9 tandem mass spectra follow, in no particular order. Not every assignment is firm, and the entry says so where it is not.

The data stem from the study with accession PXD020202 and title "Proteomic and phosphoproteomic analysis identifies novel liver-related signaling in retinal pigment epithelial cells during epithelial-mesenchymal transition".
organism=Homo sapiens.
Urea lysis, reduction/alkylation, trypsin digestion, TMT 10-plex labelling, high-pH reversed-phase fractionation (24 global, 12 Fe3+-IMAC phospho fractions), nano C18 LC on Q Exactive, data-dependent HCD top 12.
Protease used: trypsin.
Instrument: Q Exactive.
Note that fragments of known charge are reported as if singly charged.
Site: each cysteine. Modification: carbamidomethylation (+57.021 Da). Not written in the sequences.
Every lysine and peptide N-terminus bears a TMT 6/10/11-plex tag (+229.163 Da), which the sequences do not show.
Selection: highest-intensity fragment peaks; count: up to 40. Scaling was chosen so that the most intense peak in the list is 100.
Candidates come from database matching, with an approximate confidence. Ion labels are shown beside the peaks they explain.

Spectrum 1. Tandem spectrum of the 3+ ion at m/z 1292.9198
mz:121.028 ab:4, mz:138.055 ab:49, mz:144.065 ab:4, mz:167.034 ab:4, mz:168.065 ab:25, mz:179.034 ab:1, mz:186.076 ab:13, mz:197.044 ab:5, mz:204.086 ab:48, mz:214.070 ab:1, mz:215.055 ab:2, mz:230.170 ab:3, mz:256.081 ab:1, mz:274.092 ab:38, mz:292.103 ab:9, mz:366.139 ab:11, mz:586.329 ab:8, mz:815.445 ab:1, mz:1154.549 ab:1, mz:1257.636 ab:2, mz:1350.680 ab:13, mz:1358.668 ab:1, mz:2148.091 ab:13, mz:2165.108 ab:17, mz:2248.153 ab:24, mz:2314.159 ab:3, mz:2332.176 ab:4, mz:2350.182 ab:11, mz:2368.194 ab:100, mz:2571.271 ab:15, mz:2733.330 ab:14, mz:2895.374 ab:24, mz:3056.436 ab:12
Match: unknown

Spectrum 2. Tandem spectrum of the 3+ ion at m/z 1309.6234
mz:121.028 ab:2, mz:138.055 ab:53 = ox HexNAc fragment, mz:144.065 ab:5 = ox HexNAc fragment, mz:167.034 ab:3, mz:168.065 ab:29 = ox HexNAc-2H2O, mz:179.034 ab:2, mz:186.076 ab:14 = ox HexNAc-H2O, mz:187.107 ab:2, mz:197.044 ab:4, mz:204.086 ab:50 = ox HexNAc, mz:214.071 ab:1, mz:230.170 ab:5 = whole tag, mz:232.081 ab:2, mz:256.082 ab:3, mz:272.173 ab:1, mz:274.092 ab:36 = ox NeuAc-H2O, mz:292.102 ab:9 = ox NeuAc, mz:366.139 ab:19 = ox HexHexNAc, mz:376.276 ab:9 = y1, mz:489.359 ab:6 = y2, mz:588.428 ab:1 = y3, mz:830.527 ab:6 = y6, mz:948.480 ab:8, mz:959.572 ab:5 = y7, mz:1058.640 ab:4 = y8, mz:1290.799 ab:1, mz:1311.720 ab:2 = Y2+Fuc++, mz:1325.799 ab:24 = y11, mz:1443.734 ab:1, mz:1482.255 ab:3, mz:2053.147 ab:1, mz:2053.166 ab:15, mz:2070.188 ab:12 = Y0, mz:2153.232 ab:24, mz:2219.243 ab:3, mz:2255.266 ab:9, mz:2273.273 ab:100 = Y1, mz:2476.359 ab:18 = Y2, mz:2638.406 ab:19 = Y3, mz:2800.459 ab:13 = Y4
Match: ANTTQPGIVEGGQVLK, glycosylated (about 1857 Da of glycan, composition uncertain)
How sure: 90%

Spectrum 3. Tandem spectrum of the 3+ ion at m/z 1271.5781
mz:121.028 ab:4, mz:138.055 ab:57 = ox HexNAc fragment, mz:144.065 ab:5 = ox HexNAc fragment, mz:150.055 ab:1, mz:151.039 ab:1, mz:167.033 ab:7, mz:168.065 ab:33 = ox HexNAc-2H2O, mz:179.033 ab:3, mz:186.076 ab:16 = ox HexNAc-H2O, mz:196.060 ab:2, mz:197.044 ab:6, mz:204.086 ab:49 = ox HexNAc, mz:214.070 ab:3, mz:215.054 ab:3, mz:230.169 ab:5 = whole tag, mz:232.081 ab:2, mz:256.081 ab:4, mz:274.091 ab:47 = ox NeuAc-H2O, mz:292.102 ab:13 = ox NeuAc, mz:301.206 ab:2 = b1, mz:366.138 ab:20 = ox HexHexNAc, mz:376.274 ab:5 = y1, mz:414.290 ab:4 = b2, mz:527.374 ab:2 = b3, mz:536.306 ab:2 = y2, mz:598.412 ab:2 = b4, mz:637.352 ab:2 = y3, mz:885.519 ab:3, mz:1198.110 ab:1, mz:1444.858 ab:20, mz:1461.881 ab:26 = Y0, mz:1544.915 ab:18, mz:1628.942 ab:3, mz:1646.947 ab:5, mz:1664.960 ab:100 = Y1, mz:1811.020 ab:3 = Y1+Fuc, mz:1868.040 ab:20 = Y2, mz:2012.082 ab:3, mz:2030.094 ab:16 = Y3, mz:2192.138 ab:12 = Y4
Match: AIIAN(+2350.83)LTCK
How sure: 90%
Modifications: an N-glycan of composition HexNAc4Hex5Fuc1NeuAc2 on N5
Mass error: +0.8 ppm
Bonds covered: 7 of 8
Species: Homo sapiens
Residues whose order the peaks leave open: N5-L6

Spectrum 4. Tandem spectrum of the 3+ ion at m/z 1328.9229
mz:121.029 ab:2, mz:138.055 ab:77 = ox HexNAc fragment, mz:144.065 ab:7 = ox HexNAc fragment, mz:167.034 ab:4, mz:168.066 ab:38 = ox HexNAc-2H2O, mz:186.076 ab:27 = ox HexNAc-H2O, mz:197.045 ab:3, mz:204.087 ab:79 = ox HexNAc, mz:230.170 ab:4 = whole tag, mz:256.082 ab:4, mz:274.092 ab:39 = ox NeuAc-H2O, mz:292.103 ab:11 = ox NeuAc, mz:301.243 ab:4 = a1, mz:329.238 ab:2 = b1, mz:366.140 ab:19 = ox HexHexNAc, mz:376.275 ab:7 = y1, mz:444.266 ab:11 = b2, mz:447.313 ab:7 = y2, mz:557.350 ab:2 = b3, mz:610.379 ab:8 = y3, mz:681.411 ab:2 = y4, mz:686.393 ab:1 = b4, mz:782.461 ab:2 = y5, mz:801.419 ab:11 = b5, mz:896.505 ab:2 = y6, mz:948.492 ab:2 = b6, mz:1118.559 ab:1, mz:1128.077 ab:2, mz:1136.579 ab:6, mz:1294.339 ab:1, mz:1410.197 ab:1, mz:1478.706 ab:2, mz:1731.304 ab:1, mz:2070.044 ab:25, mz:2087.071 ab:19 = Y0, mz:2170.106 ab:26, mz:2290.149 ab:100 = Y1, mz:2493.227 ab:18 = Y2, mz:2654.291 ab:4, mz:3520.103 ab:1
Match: VDLEDFENNTAYAK, glycosylated (about 1898 Da of glycan, composition uncertain)
How sure: 90%

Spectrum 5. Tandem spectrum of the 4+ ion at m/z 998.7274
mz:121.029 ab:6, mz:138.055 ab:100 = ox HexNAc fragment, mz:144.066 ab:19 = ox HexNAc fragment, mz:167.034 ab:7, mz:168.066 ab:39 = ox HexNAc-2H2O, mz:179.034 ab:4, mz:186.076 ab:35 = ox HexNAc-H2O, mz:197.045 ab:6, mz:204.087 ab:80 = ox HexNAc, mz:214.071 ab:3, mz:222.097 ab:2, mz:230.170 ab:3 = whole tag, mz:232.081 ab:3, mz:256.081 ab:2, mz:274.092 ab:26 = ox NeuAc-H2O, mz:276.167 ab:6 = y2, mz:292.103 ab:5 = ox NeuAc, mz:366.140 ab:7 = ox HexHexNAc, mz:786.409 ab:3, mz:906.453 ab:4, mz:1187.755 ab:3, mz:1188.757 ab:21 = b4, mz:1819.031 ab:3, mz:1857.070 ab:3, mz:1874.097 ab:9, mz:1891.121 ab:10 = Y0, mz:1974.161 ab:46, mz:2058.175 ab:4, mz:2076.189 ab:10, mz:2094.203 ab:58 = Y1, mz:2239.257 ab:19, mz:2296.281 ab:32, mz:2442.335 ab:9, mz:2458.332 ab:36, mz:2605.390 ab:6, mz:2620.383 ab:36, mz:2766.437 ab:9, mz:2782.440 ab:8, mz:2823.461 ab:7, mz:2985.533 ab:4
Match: KKEDALNETR plus an N-glycan near 2101 Da; its composition is open
How sure: 90%

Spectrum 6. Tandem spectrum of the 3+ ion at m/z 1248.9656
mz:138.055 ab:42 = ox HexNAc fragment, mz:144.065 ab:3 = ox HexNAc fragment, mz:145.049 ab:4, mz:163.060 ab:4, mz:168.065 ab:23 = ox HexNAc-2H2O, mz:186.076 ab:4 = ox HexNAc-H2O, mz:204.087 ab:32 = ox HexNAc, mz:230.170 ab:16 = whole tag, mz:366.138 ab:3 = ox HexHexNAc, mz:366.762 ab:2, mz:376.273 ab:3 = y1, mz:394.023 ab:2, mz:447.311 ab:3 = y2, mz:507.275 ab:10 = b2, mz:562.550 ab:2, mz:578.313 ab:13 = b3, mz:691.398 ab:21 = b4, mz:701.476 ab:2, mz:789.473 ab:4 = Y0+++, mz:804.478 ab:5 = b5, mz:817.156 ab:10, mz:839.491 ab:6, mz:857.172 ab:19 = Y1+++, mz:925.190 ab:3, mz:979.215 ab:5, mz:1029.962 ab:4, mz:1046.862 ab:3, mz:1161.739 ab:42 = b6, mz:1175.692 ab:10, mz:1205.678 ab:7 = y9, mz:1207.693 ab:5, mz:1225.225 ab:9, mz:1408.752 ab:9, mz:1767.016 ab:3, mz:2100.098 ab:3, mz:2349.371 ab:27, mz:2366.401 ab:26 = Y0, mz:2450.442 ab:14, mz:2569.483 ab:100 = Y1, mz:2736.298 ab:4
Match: NYAIIKPIGFN(+1378.48)ETAK
How sure: 90%
Modifications: an N-glycan of composition HexNAc2Hex6 on N11
Mass error: +0.4 ppm
Bonds covered: 7 of 14
Species: Homo sapiens
Residues whose order the peaks leave open: N1-Y2, P7-T13

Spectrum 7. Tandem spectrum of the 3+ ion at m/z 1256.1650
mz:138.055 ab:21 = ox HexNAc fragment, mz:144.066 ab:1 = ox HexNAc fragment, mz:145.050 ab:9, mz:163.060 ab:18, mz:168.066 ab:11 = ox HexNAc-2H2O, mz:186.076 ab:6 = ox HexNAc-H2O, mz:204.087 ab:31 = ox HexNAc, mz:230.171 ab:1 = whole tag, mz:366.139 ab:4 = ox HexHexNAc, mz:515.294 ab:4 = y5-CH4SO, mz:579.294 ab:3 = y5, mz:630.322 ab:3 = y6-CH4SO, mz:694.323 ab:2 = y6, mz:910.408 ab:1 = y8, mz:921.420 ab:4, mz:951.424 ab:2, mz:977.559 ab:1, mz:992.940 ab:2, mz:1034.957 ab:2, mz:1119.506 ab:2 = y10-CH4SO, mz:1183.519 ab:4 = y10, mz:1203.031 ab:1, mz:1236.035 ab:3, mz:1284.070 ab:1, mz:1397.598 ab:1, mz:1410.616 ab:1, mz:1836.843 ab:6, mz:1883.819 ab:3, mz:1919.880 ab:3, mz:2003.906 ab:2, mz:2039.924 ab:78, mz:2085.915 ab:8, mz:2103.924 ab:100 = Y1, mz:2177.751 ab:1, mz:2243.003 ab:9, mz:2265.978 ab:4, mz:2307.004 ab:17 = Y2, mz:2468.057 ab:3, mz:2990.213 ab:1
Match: N(+1864.63)VCDICTDDLM(+15.99)GSR picked at isotope +1
How sure: 90%
Modifications: an N-glycan of composition HexNAc2Hex9 on N1 and oxidation on M11
Bonds covered: 4 of 13
Species: Homo sapiens
Residues whose order the peaks leave open: N1-D4, I5-C6, T7-D8, L10-R14

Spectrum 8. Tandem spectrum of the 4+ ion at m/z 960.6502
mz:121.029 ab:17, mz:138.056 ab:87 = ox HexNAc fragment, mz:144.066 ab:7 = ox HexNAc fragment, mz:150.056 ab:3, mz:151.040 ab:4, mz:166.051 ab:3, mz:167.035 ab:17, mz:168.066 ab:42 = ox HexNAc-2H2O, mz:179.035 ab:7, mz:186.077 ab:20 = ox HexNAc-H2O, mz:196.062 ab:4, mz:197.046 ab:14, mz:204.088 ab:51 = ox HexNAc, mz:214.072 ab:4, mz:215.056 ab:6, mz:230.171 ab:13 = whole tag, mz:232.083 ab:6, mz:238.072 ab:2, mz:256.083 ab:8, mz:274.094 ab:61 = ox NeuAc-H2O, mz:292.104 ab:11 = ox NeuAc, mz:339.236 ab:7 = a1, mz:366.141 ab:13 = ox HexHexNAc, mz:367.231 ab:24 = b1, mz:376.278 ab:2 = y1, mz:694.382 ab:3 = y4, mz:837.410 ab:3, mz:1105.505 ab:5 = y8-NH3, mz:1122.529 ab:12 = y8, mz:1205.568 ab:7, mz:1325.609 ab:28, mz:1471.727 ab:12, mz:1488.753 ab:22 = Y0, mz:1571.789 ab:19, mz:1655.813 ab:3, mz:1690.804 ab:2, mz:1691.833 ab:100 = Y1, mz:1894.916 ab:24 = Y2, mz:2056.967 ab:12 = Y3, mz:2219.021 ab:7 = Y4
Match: HPCGN(+2350.83)GTCK
How sure: 90%
Modifications: an N-glycan of composition HexNAc4Hex5Fuc1NeuAc2 on N5
Mass error: +0.9 ppm
Bonds covered: 3 of 8
Species: Homo sapiens
Residues whose order the peaks leave open: P2-N5, G6-C8

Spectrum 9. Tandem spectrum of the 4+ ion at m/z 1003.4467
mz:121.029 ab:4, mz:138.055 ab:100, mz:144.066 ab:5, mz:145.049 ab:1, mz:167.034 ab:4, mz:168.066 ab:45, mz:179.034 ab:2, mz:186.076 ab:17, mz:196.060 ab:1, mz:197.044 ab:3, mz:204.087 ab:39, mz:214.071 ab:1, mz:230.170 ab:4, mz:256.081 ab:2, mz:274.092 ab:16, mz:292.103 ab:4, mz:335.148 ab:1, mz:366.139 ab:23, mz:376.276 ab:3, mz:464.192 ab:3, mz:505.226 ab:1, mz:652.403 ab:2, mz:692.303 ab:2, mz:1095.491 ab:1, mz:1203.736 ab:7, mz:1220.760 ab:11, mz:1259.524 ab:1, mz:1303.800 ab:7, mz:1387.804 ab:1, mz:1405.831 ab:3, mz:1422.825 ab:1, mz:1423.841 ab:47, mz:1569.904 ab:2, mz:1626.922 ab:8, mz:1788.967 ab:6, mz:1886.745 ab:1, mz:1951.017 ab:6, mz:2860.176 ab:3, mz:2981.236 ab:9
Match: unassigned